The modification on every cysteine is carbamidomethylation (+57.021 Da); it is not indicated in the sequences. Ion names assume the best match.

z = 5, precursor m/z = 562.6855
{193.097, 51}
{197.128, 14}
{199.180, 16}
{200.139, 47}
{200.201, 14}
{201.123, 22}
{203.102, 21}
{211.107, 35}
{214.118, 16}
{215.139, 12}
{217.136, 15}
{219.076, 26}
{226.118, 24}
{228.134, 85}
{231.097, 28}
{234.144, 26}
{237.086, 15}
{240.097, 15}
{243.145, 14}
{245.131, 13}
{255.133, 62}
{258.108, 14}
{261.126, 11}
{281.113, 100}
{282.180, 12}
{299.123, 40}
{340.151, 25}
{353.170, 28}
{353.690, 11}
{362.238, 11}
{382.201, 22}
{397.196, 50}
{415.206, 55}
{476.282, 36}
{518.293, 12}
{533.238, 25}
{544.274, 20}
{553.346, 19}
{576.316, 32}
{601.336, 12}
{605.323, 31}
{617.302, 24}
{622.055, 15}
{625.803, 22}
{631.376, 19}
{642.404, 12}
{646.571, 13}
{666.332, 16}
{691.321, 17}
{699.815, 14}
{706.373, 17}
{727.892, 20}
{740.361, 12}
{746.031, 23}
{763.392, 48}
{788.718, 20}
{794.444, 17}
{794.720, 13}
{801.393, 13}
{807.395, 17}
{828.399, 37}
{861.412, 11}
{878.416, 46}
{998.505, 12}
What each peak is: 234.144 [y2], 362.238 [y3], 476.282 [y4], 605.323 [y5], 706.373 [y6], 353.690 [y6^2], 763.392 [y7], 382.201 [y7^2], 255.133 [y7^3], 878.416 [y8], 699.815 [y12^2], 998.505 [y17^2], 794.720 [y20^3], 828.399 [y21^3], 228.134 [b2], 211.107 [b2-17], 200.139 [a2]
Top hit: LNVTEQEKIDKLM(+15.99)IEMDGTENKSK
Conf.: 55%
Other possibilities: LNVTEQEKIDKLMIEM(+15.99)DGTENKSK - 45%
Same sequence; the site is what is uncertain.
Observed mass: 2808.391 Da

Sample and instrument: The biological material was derived from Homo sapiens. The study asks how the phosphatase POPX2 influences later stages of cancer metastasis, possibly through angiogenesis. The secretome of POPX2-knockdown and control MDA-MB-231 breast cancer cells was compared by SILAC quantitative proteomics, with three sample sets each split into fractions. Recorded for this sample: strain: MDA-MB-231; material: conditioned medium (secretome); method: SILAC, Q Exactive. Proteolysis: trypsin. The fragments were produced by HCD.